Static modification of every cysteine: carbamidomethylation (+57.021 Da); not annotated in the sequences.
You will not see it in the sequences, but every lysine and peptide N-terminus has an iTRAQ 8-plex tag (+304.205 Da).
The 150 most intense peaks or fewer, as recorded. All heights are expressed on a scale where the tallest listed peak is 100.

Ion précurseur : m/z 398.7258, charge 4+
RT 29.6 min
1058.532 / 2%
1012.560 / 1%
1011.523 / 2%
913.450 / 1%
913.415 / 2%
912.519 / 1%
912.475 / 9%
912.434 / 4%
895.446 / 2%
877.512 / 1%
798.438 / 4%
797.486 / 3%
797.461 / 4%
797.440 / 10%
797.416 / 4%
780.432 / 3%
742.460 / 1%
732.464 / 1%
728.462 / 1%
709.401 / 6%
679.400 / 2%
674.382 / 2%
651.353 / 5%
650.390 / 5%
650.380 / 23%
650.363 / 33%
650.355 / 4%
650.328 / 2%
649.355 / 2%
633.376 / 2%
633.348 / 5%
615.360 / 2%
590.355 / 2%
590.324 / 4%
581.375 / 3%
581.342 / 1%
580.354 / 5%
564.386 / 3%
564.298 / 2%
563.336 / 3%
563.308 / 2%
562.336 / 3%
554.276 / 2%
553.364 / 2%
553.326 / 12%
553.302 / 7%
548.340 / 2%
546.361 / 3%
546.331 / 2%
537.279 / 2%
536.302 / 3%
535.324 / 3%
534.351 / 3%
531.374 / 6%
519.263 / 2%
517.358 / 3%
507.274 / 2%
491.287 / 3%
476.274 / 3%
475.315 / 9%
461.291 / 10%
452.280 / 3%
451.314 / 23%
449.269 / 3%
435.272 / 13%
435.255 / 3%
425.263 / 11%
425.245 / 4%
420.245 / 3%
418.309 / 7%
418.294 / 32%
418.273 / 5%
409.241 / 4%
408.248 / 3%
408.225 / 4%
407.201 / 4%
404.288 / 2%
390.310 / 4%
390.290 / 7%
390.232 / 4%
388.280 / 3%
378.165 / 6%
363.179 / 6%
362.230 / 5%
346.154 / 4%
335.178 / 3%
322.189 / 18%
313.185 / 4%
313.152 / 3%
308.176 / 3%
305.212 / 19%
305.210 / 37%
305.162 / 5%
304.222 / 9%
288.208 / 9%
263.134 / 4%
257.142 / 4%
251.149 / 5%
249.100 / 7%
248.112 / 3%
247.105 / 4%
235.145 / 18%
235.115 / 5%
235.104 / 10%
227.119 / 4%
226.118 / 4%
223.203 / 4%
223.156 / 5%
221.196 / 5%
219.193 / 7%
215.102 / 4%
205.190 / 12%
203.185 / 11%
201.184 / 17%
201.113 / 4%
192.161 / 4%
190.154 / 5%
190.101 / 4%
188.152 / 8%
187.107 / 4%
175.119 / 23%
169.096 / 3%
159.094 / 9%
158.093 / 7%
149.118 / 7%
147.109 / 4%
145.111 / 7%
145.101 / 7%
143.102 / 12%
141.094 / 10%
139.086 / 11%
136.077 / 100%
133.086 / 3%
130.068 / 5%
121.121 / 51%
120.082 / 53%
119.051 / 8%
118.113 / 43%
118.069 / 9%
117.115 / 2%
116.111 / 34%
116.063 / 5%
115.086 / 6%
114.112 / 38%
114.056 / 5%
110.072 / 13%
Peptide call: LYVDFPQHLR
Match probability: 0.99
Could also be: none found
Modifications: only the fixed ones
Chemical formula: C68[13C]7H114N19[15N]O18
Mass error: -5.3 ppm
Bonds covered: 9 of 9
Protein's organism: Felis catus
Fragment matches: 175.119 [y1 +R] | 288.208 [y2 +L] | 425.263 [y3 +H] | 553.326 [y4 +Q] | 650.380 [y5 +P] | 797.440 [y6 +F] | 912.475 [y7 +D] | 418.294 [b1 +L] | 581.375 [b2 +Y] | 709.401 [b9²⁺] | 158.093 [y1-NH3] | 536.302 [y4-NH3] | 633.348 [y5-NH3] | 780.432 [y6-NH3] | 895.446 [y7-NH3] | 390.310 [a1] | 553.364 [a2] | 363.179 [internal PQH] | 110.072 [immonium H] | 136.077 [immonium Y] | 305.212 [cleaved tag] | 114.112 [reporter] | 116.111 [reporter] | 117.115 [reporter] | 118.113 [reporter] | 121.121 [reporter] | 798.438 [y6 iso1]

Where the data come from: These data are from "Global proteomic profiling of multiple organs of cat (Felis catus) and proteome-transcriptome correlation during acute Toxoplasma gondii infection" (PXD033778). In terms of species, the sample is from Felis catus. Experimental condition: time: 7 days post-infection. The proteins were cleaved with trypsin. Measured on TripleTOF 5600.